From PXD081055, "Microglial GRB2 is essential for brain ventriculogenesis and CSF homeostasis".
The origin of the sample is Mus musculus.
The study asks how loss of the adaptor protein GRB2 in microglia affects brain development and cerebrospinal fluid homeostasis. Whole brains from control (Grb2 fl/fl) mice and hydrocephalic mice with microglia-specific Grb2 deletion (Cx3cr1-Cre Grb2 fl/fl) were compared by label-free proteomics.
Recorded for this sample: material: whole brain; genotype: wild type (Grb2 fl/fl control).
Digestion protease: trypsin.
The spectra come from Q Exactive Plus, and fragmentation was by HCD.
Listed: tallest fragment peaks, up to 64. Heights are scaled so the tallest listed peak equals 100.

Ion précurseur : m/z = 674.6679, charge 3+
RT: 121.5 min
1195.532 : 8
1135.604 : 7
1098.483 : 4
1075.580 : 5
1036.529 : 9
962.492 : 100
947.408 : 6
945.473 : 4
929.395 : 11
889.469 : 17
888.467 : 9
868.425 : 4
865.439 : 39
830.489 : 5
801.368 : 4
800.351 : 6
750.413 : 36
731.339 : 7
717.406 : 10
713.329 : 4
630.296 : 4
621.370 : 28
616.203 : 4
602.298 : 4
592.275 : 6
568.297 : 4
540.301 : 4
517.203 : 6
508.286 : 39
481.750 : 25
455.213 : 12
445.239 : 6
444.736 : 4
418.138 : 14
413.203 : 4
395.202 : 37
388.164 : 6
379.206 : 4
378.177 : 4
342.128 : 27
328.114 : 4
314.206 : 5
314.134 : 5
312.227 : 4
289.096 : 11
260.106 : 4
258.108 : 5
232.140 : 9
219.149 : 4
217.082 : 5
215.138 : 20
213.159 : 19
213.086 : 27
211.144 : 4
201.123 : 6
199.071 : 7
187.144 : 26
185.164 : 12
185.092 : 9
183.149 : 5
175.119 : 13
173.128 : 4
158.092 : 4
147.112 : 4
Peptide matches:
1. TIVC(cam)QESELPDELLYGR | 99%
Modified residues: carbamidomethylation on C4
Mass error: +2.1 ppm
Intensity explained: 81%
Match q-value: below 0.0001
From protein: LanC-like protein 2 (Lancl2, Q9JJK2)
Precursor neutral mass: 2020.982 Da
Annotation:
ion	m/z
y(1)	175.119
y(2)	232.140
y(3)	395.202
y(4)	508.286
y(5)	621.370
y(6)	750.413
y(7)	865.439
y(8)	962.492
y(8) 2+	481.750
y(9)	1075.580
b(2)	215.138
b(3)	314.206
b(5)	602.298
b(6)	731.339
b(8)	947.408
y(1)-NH3	158.092
y(3)-NH3	378.177
y(8)-NH3	945.473
b(6)-H2O	713.329
b(7)-H2O	800.351
b(8)-H2O	929.395
a(2)	187.144
LP-CO internal	183.149
PD-CO internal	185.092
IV-CO internal	185.164
ES-H2O internal	199.071
LP internal	211.144
PD internal	213.086
IV internal	213.159
ES internal	217.082
QE internal	258.108
VC(cam) internal	260.106
C(cam)Q internal	289.096
PDE internal	342.128
VC(cam)Q internal	388.164
C(cam)QE internal	418.138
ELPD internal	455.213
VC(cam)QE internal	517.203
PDELL internal	568.297